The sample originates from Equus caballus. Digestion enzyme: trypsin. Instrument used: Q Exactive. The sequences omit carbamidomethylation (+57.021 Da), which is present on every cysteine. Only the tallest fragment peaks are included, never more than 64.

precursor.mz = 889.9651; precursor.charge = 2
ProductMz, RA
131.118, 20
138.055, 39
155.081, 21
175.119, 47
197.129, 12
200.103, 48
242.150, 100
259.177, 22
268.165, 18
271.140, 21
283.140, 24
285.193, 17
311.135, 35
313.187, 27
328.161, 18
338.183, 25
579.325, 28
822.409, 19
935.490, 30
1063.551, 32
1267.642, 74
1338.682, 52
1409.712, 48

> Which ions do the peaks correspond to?
y1 at 175.119; internal-QA at 200.103; b3 at 242.150; internal-QAA at 271.140; internal-ALQ at 313.187; internal-QAAG at 328.161; y2 at 338.183; y4 at 579.325; y6 at 822.409; y7 at 935.490; y8 at 1063.551; y10 at 1267.642; y11 at 1338.682; y12 at 1409.712

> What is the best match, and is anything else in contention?
- GALQAAGFQLNEQLYR	firm, 99%

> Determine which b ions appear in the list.
b3.

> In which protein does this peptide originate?
Calpain small subunit 1 (LPCAT2, A0A9L0SMK5), residues 576 to 591.

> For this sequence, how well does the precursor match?
The m/z should be 889.9628 in theory, so the error is +2.5 ppm.